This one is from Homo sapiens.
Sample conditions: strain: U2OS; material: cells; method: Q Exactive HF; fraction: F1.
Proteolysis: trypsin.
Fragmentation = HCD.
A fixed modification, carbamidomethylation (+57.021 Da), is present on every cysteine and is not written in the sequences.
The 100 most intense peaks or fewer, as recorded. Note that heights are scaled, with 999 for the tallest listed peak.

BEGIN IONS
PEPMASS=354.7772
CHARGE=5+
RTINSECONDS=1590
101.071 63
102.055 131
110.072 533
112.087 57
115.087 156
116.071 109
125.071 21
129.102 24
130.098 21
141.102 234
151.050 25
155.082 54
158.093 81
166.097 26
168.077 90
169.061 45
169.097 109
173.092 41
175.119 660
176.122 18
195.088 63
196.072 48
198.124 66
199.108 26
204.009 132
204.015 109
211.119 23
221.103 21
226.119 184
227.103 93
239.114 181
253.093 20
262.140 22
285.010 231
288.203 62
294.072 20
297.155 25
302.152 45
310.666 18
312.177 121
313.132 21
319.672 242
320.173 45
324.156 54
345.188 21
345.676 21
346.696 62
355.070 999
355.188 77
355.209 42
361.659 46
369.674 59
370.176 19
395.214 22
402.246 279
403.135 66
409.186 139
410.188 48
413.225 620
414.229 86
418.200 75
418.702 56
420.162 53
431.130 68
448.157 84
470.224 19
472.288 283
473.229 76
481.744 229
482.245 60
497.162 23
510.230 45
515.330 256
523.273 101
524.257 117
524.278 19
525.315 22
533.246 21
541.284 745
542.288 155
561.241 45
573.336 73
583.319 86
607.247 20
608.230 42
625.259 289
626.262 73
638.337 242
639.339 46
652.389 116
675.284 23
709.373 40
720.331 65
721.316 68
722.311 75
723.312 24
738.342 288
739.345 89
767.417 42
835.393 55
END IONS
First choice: KEDHDLPPEAPQTHR 0.99
PTMs: none
Monoisotopic mass: 1768.8493 Da
Share of listed intensity explained: 58%
Organism: Homo sapiens
Neutral mass: 1768.850 Da
Residues whose order the peaks leave open: K1-H4, P8-E9
Interpreted peaks:
y1	175.119
y2	312.177
y3	413.225
y4	541.284
y5	638.337
y5++	319.672
y6	709.373
b4	510.230
b5	625.259
b5++	313.132
b6	738.342
b6++	369.674
b7	835.393
b7++	418.200
y1-NH3	158.093
y3-H2O	395.214
y4-H2O	523.273
y4-NH3	524.257
y4-H2O++	262.140
y5-H2O++	310.666
b5-H2O	607.247
b5-NH3	608.230
b6-H2O	720.331
b6-NH3	721.316
internal-AP-CO	141.102
internal-AP	169.097
internal-PQ-CO	198.124
internal-PE-CO	199.108
internal-TH-CO	211.119
internal-TH-H2O	221.103
internal-PQ	226.119
internal-PE	227.103
internal-TH	239.114
internal-DH	253.093
internal-APQ	297.155
internal-PPE	324.156
internal-EDHD	497.162
imm Q	101.071
imm E	102.055
imm H	110.072
imm R-NH3	112.087
y1 13C	176.122
y5++ 13C	320.173
b6++ 13C	370.176
y3 13C	414.229
b7++ 13C	418.702
y4-H2O 13C	524.278
y4 13C	542.288
b5 13C	626.262
y5 13C	639.339
b6 13C	739.345